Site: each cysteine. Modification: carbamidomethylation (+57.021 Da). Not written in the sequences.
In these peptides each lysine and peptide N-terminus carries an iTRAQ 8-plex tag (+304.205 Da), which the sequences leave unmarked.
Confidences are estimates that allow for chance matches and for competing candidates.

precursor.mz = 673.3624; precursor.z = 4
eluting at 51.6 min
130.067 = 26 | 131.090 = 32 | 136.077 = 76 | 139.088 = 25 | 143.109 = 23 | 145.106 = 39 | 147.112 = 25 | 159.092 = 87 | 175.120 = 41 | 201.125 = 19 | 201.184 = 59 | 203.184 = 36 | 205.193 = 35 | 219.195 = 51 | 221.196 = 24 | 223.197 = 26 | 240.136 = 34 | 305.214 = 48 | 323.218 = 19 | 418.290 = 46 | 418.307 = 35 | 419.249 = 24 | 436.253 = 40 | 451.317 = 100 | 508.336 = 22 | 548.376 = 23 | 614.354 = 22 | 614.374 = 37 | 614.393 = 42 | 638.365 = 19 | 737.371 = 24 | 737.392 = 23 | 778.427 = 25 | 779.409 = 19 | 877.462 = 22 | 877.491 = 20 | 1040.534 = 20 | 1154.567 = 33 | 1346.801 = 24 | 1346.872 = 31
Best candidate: MIDNVYNPAAIAVDWVYK (90%)
Modifications: only the fixed ones
Precursor mass error: -7.2 ppm
Cleavages seen: 6 of 17
Taxon: Felis catus
Precursor neutral mass: 2689.420 Da
Stretches of unproven order: I2-V5, P8-V16
What each peak is: 451.317 y1 | 614.374 y2 | 436.253 b1 | 877.462 b5 | 1040.534 b6 | 1154.567 b7 | 136.077 immonium Y | 159.092 immonium W

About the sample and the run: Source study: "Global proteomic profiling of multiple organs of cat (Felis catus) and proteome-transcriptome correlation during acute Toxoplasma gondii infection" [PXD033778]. Derived from Felis catus. Conditions of this sample: time: 7 days post-infection. Enzymatic digestion was performed using trypsin. Acquisition instrument: TripleTOF 5600.